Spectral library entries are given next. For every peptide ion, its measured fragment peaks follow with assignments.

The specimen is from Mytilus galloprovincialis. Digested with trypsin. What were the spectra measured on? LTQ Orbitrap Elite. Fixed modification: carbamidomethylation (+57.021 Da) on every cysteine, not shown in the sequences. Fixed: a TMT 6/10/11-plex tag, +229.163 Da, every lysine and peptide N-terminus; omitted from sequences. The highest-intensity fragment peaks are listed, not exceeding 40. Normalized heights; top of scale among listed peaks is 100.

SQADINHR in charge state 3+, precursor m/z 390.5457
110.072	70% (immonium H);
112.087	7% (immonium R-NH3);
116.071	7%;
136.076	7%;
144.081	100%;
158.092	8% (y1-NH3);
171.092	20%;
175.119	52% (y1);
182.060	14%;
221.103	7%;
230.170	32% (intact tag);
235.082	8%;
252.110	8% (internal NH);
253.242	39%;
257.255	31%;
259.275	43%;
282.072	8%;
289.207	6% (a1);
295.152	7% (y2-NH3);
312.179	14% (y2);
317.203	30% (b1);
334.229	25%;
362.206	9%;
376.276	14%;
409.196	14% (y3-NH3);
417.266	11% (a2);
426.221	39% (y3);
471.276	7%;
499.271	8% (b3-NH3);
502.273	8%;
516.299	18% (b3);
539.304	17% (y4);
559.341	9%;
589.307	47%;
614.297	11% (b4-NH3);
620.277	13%;
624.290	10%;
631.325	48% (b4);
654.331	13% (y5);
726.361	8%
Estimated confidence: 0.99

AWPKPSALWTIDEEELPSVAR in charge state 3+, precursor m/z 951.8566
110.071	17%;
120.081	10%;
136.076	11%;
175.119	20% (y1);
211.144	12%;
230.170	80% (intact tag);
251.247	80%;
255.261	93%;
257.255	75%;
261.269	100%;
273.212	11% (a1);
301.207	29% (b1);
317.175	18%;
376.276	27%;
472.309	13%;
487.287	32% (b2);
489.358	20%;
529.309	17% (y5);
620.401	14%;
642.393	17% (y6);
694.314	10%;
805.482	15%;
828.479	30%;
900.476	14% (y8);
913.567	11%;
934.520	22%;
941.559	37%;
1005.563	26%;
1029.518	60% (y9);
1041.620	16%;
1069.620	70%;
1144.547	46% (y10);
1257.627	23% (y11);
1279.755	10%;
1349.738	10%;
1358.678	48% (y12);
1435.699	11%;
1461.786	13%;
1544.757	44% (y13);
1912.956	25% (y17)
Estimated confidence: 0.99